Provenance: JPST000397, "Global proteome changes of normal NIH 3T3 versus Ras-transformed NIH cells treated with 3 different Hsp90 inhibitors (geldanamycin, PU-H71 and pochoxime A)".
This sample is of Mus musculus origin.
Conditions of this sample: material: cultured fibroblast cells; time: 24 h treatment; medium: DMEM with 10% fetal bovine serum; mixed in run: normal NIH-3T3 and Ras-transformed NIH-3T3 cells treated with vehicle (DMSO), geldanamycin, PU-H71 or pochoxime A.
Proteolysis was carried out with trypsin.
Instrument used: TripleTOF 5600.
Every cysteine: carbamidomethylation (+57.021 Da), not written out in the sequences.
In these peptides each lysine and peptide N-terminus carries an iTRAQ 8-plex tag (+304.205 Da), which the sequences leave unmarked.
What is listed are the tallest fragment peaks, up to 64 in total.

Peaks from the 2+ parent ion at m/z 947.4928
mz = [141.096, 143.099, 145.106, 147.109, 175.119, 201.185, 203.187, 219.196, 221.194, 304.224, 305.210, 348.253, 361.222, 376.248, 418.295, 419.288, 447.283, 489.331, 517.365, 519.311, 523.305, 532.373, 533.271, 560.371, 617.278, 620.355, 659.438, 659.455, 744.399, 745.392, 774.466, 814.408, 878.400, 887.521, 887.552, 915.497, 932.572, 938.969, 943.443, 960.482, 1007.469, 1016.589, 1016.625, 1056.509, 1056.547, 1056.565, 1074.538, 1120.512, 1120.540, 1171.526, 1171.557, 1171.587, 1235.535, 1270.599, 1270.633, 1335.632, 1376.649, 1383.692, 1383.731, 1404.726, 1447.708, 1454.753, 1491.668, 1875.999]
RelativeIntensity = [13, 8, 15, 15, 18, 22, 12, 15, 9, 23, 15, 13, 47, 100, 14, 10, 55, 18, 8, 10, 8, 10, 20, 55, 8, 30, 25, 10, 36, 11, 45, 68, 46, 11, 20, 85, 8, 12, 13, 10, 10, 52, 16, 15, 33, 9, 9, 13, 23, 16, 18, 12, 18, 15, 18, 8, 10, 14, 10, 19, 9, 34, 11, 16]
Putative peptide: AALVDLEPGTM[Oxidation]DSVR
Estimated confidence: 98%
Mods: oxidation on M11 | Molecular formula: C73[13C]7H136N21[15N]O28S | Theoretical neutral mass: 1892.9820 Da | Precursor error: -5.8 ppm | Backbone bonds with an ion: 9 of 14 | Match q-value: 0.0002 | From protein: Tubulin beta-6 chain (Tubb6, Q922F4) | Residues: 63-77
Annotated peaks:
b1	376.248
precursor-CH4SO(2+)	915.497
y8-CH4SO	814.408
b3	560.371
b2	447.283
b7	1016.589
y3	361.222
y8	878.400
b5	774.466
y14-CH4SO	1454.753
b4	659.438
y10	1120.540
b6	887.552
y11	1235.535
y12-CH4SO	1270.633
y1	175.119
y11-CH4SO	1171.557
cleaved tag	305.210
y9-CH4SO	943.443
a1	348.253
precursor-NH3(2+)	938.969
a2	419.288
a3	532.373
y13	1447.708